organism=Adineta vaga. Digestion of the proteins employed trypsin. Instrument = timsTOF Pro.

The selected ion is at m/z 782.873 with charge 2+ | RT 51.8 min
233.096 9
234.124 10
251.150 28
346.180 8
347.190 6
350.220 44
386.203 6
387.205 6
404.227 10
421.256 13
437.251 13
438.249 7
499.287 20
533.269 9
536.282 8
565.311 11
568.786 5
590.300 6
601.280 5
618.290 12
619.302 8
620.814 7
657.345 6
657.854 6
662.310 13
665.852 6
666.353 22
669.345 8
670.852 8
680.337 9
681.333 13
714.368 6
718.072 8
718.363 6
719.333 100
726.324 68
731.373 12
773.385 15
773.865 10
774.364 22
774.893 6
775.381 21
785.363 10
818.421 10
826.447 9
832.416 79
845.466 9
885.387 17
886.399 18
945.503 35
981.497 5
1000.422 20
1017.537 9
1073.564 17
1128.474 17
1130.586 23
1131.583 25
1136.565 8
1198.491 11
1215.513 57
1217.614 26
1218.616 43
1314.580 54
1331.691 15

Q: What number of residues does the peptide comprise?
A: Its length is 13 residues.

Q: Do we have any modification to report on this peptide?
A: None.

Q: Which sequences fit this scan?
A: IHVSQDSMMDFVR
Conf.: secure, 99%

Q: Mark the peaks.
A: 421.256 = y3 +FVR; 536.282 = y4 +D; 1000.422 = y8; 1128.474 = y9 +Q; 1215.513 = y10 +S; 1314.580 = y11 +V; 726.324 = y12²⁺ +H; 251.150 = b2 +IH; 350.220 = b3 +V; 437.251 = b4 +S; 565.311 = b5 +Q; 680.337 = b6 +D; 404.227 = y3-NH3; 1198.491 = y10-NH3; 773.865 = p-H2O²⁺

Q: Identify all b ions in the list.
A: b2, b3, b4, b5 and b6.

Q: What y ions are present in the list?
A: y3, y4, y8, y9, y10, y11 and y12.

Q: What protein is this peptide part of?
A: JmjC domain-containing protein (EDS130_LOCUS19037, A0A814MTH4, Adineta ricciae), residues 56 to 68 (shared; other genes: 5).